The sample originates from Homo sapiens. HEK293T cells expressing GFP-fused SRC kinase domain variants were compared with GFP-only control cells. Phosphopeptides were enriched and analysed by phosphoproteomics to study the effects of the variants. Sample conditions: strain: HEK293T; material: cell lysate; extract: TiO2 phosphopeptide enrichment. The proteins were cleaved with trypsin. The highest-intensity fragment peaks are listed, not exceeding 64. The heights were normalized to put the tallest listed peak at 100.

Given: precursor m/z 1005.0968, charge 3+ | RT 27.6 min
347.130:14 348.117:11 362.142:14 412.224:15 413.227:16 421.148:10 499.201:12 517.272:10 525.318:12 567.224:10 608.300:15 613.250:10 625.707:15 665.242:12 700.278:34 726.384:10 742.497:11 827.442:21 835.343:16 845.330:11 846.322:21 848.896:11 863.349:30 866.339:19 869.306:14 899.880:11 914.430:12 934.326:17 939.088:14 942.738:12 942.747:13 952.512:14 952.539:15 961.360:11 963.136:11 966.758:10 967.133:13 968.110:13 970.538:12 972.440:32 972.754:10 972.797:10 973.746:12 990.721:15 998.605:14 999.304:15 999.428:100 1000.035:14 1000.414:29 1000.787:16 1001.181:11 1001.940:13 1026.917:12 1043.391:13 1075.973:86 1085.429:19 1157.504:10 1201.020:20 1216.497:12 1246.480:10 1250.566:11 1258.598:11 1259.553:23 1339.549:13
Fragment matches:
* 412.224 = y3
* 499.201 = b4
* 525.318 = y4
* 608.300 = y11 2+
* 613.250 = b5
* 700.278 = b6
* 827.442 = y7
* 835.343 = a7
* 845.330 = b7-H2O
* 846.322 = b7-NH3
* 863.349 = b7
* 914.430 = y17-H3PO4 2+
* 972.440 = parent-H3PO4 3+
* 999.428 = parent-NH3 3+
* 1043.391 = b18 2+
* 1075.973 = y19 2+
* 1085.429 = b19-NH3 2+
* 1157.504 = y20 2+
* 1201.020 = y21 2+
* 1216.497 = b10
* 1339.549 = y23 2+
Suggested sequence: GMFYNSYPQQDGKS(+79.97)DGTETSTNLHQK (uncertain); GMFYNSYPQQDGKSDGTET(+79.97)STNLHQK (outside chance); GMFYNSYPQQDGKSDGT(+79.97)ETSTNLHQK (outside chance)
Protein match: Prolyl endopeptidase (PREP, P48147) | Position in protein: 184-209 | Protein's organism: Homo sapiens